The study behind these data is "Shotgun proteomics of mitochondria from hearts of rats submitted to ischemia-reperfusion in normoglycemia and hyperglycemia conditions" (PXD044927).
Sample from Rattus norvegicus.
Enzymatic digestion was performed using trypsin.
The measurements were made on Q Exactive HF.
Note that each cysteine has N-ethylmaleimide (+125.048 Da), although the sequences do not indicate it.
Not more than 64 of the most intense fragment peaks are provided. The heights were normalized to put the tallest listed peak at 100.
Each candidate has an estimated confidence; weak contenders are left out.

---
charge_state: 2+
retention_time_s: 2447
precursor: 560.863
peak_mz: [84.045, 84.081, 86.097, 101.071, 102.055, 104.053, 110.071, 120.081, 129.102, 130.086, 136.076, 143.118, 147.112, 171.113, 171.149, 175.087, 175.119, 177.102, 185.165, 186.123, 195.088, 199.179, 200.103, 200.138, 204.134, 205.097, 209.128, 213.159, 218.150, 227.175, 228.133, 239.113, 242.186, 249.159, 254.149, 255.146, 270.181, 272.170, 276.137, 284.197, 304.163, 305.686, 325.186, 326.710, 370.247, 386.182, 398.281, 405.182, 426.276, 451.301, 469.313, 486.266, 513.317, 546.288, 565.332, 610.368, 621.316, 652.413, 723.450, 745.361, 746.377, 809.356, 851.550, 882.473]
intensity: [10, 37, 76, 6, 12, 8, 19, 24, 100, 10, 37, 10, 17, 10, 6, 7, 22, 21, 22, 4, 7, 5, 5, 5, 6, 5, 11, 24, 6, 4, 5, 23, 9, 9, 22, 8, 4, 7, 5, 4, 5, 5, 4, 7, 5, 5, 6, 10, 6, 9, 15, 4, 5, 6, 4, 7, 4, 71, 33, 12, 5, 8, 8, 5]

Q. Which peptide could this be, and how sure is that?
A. VGLKAPGIIPR (very strong)

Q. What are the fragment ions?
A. 175.119 -> y1, 272.170 -> y2, 652.413 -> y6, 326.710 -> y6²⁺, 723.450 -> y7, 851.550 -> y8, 426.276 -> y8²⁺, 270.181 -> b3, 469.313 -> b5, 255.146 -> y2-NH3, 451.301 -> b5-H2O, 129.102 -> a2, 242.186 -> a3, 143.118 -> int(GL-CO), 171.113 -> int(GL), 199.179 -> int(II-CO), 200.138 -> int(KA), 227.175 -> int(II), 284.197 -> int(GII), 370.247 -> int(GLKA), 84.081 -> imm. K-NH3, 86.097 -> imm. L/I

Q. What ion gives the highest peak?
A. m/z 129.102 corresponds to a2, i.e. the first 2 residues (VG), charge 1+, minus CO.

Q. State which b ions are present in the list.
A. b3 and b5.